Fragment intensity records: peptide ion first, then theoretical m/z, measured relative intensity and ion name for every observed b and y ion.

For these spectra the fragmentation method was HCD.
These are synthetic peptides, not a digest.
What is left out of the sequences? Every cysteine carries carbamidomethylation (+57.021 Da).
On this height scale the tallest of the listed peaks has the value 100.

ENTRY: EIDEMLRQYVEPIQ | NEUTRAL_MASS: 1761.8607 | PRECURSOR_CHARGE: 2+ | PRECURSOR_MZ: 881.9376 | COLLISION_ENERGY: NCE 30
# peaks
147.076: 81 y1
243.134: 5 b2
260.160: 28 y2
357.213: 100 y3
358.161: 2 b3
486.256: 13 y4
487.203: 3 b4
508.247: 4 b8^2
585.324: 1 y5
589.779: 4 b9^2
618.244: 2 b5
639.313: 3 b10^2
703.835: 2 b11^2
731.328: 1 b6
748.388: 1 y6
752.361: 1 b12^2
876.446: 1 y7
887.429: 8 b7
1015.488: 8 b8
1032.547: 6 y8
1145.631: 4 y9
1178.551: 14 b9
1276.672: 3 y10
1277.620: 34 b10
1406.662: 98 b11
1503.715: 1 b12
1520.741: 3 y12
1616.799: 9 b13

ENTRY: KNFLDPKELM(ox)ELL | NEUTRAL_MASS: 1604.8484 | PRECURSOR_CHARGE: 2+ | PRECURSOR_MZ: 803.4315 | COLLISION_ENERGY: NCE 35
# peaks
132.102: 8 y1
243.145: 20 b2
245.186: 15 y2
390.214: 15 b3
503.298: 18 b4
521.264: 2 y4
543.303: 4 b9^2
616.821: 4 b10^2
618.325: 100 b5
634.348: 3 y5
681.342: 18 b11^2
715.377: 7 b6
737.884: 8 b12^2
843.472: 9 b7
972.515: 12 b8
988.538: 46 y8
1085.599: 10 b9
1103.565: 6 y9
1216.649: 3 y10
1232.634: 2 b10
1363.718: 4 y11

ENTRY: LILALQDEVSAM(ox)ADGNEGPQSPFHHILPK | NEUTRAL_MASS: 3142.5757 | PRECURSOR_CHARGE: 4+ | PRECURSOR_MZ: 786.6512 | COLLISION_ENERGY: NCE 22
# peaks
147.113: 5 y1
227.175: 93 b2
244.166: 16 y2
340.259: 40 b3
411.297: 37 b4
524.381: 25 b5
615.308: 12 y17^3
652.439: 15 b6
664.320: 35 y18^3
679.372: 35 y12^2
687.999: 34 y19^3
717.009: 49 y20^3
743.894: 23 y13^2
750.032: 13 y21^3
800.915: 18 y14^2
829.426: 74 y15^2
831.389: 11 y23^3
874.075: 26 y24^3
886.939: 82 y16^2
896.509: 29 b8
911.769: 13 y25^3
922.458: 100 y17^2
935.448: 27 y26^3
967.480: 31 b27^3
973.143: 68 y27^3
995.577: 25 b9
995.976: 67 y18^2
1031.494: 25 y19^2
1075.010: 56 y20^2
1082.609: 14 b10
1124.544: 10 y21^2

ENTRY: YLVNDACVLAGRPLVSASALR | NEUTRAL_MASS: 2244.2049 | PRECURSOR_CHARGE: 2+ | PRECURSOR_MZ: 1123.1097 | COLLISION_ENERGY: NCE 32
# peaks
175.119: 17 y1
277.155: 7 b2
288.203: 1 y2
359.240: 1 y3
376.223: 1 b3
446.272: 2 y4
490.266: 1 b4
517.309: 1 y5
604.341: 4 y6
605.293: 2 b5
655.899: 1 y13^2
705.433: 2 y14^2
820.967: 100 y16^2
836.361: 1 b7
878.480: 4 y17^2
913.547: 17 y9
985.036: 1 y19^2
1041.578: 2 y20^2
1048.513: 1 b9
1332.673: 6 b12
1728.910: 1 b16

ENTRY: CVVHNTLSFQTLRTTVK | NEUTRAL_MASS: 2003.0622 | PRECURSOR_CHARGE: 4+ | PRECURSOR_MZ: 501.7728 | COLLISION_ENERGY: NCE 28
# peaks
147.113: 14 y1
246.181: 4 y2
248.620: 2 b4^2
260.106: 7 b2
305.642: 11 b5^2
356.166: 24 b6^2
359.175: 1 b3
409.758: 4 y7^2
473.788: 11 y8^2
496.234: 6 b4
547.322: 20 y9^2
549.306: 19 y14^3
582.328: 27 y15^3
590.838: 100 y10^2
604.378: 2 y5
610.277: 4 b5
615.351: 8 y16^3
647.380: 26 y11^2
697.904: 12 y12^2
711.324: 15 b6
754.925: 15 y13^2
818.509: 8 y7
823.455: 2 y14^2
879.951: 3 b15^2
946.568: 4 y8

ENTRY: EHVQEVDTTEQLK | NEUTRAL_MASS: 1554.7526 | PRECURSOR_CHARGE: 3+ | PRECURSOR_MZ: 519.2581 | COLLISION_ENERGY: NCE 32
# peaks
147.113: 22 y1
260.197: 12 y2
267.109: 24 b2
312.143: 7 b5^2
366.177: 25 b3
388.255: 13 y3
494.236: 30 b4
517.298: 26 y4
618.346: 36 y5
623.278: 100 b5
719.393: 38 y6
722.347: 15 b6
834.420: 76 y7
837.374: 8 b7

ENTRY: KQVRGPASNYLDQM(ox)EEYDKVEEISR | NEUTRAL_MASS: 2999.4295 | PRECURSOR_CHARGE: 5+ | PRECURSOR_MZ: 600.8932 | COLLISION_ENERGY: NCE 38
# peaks
175.119: 86 y1
257.161: 5 b2
262.151: 24 y2
369.224: 9 b7^2
375.235: 27 y3
412.741: 6 b8^2
430.745: 16 y7^2
469.762: 73 b9^2
488.259: 13 y8^2
504.278: 40 y4
551.294: 64 b10^2
569.791: 19 y9^2
607.836: 16 b11^2
633.320: 100 y5
634.312: 27 y10^2
665.349: 29 b12^2
698.833: 11 y11^2
729.378: 8 b13^2
732.389: 72 y6
860.484: 29 y7
938.517: 22 b9
975.511: 20 y8
1101.580: 8 b10
1138.574: 14 y9

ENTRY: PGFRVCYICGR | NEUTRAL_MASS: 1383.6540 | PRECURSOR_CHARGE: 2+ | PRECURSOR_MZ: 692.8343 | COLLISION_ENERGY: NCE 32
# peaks
155.081: 23 b2
175.119: 100 y1
302.150: 24 b3
392.171: 40 y3
458.251: 34 b4
615.797: 23 y9^2
668.318: 20 y5
828.349: 61 y6
880.413: 19 b7
927.418: 59 y7
993.497: 43 b8
1210.550: 22 b10

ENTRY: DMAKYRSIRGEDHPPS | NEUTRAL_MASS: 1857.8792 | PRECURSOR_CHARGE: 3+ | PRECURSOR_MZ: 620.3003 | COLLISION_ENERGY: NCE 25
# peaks
106.050: 4 y1
203.103: 11 y2
300.155: 76 y3
437.214: 2 y4
561.298: 2 b9^2
589.809: 1 b10^2
654.330: 2 b11^2
711.843: 19 b12^2
780.373: 100 b13^2
828.899: 4 b14^2